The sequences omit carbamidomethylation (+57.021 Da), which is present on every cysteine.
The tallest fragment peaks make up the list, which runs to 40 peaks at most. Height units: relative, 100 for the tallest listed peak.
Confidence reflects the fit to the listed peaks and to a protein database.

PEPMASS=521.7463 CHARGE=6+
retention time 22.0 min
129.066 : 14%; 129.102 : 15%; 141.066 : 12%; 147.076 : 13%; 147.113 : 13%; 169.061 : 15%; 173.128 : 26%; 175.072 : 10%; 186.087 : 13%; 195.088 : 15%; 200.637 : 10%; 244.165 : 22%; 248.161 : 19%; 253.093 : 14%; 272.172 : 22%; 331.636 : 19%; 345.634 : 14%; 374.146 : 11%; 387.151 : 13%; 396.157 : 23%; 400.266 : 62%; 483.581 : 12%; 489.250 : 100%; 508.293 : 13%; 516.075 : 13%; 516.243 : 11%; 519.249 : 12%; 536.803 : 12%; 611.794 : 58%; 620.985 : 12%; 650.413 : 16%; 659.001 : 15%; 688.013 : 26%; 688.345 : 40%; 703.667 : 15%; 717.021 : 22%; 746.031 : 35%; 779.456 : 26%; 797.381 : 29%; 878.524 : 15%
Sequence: GQDHDHTVSSSNSGRSESNAGHVELHPRK
Confidence: 99%
Mods: none
Elemental formula: C125H197N47O48
Calculated monoisotopic mass: 3124.4419 Da
Share of listed intensity explained: 55%
Bond coverage: 15 of 28
Organism: Trichoplusia ni
Order not shown by the fragments: G1-Q2, D3-H6, S13-A20, L25-H26, P27-R28
Assigned peaks:
- internal AG, 129.07
- y1-H2O+, 129.10
- internal SS-CO, 147.08
- y1+, 147.11
- b2-NH3+, 169.06
- internal SS, 175.07
- b2+, 186.09
- internal GH, 195.09
- y3++, 200.64
- internal DH, 253.09
- b6++, 345.63
- b7-H2O++, 387.15
- b7++, 396.16
- y3+, 400.27
- y8++, 508.29
- y9++, 536.80
- y17+++, 620.99
- y5+, 650.41
- y18+++, 659.00
- y19+++, 688.01
- y19+++ 13C, 688.35
- y20+++, 717.02
- y21+++, 746.03
- y6+, 779.46
- y7+, 878.52

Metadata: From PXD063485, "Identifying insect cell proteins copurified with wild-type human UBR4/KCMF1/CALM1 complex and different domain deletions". Biological source: Trichoplusia ni. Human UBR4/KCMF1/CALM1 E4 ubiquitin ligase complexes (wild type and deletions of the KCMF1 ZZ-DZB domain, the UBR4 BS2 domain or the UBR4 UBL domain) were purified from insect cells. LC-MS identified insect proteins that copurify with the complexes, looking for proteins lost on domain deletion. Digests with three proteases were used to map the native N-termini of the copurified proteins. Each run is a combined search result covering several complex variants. Recorded for this sample: strain: High Five cells; material: purified recombinant human UBR4/KCMF1/CALM1 complex with copurified insect proteins; extract: HisTrap affinity and size-exclusion purification. Protease: trypsin. Fragment spectra were generated by HCD and measured on Orbitrap Exploris 480.